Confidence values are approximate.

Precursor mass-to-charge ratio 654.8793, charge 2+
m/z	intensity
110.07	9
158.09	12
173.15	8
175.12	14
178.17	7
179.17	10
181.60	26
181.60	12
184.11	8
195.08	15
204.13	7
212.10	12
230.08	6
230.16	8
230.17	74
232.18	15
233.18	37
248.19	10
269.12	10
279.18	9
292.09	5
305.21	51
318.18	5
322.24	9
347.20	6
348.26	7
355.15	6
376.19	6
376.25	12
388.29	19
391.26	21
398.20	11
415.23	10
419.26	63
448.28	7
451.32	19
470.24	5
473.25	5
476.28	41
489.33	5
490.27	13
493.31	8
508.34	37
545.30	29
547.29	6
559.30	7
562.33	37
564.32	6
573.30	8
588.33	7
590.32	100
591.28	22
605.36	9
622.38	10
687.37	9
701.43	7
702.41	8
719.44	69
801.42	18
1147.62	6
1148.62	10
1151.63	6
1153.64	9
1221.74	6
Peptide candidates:
- (tmtpro)-NGNPNGK(tmtpro): 99%
Mods: a TMTpro tag on the N-terminus and a TMTpro tag on K7
Chemical formula: C43[13C]14H95N13[15N]4O17
Monoisotopic mass: 1307.7443 Da
Mass error: -0.2 ppm
Intensity explained: 51%
Bond coverage: 6 of 6
Protein's organism: Mus musculus
Neutral mass: 1307.744 Da
Residues whose order the peaks leave open: none
Fragment matches: 184.11 [internal-NP-CO], 212.10 [internal-NP], 269.12 [internal-GNP], 305.21 [cleaved tag], 391.26 [a1], 419.26 [b1], 448.28 [a2], 451.32 [y1], 476.28 [b2], 508.34 [y2], 562.33 [a3], 573.30 [b3-NH3], 590.32 [b3], 605.36 [y3-NH3], 622.38 [y3], 687.37 [b4], 701.43 [y4-H2O], 702.41 [y4-NH3], 719.44 [y4], 801.42 [b5]

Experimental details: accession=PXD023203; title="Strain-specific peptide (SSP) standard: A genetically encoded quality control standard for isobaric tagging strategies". The sample comes from Mus musculus. Experimental condition: material: liver; mixed channels: liver from 8 mouse strains (129S1/SvImJ, A/J, C57BL/6J, CAST/EiJ, NOD/ShiLtJ, NZO/HlLtJ, PWK/PhJ, WSB/EiJ). Digestion of the proteins employed trypsin. Tandem mass spectra were obtained on Orbitrap Eclipse by means of HCD fragmentation.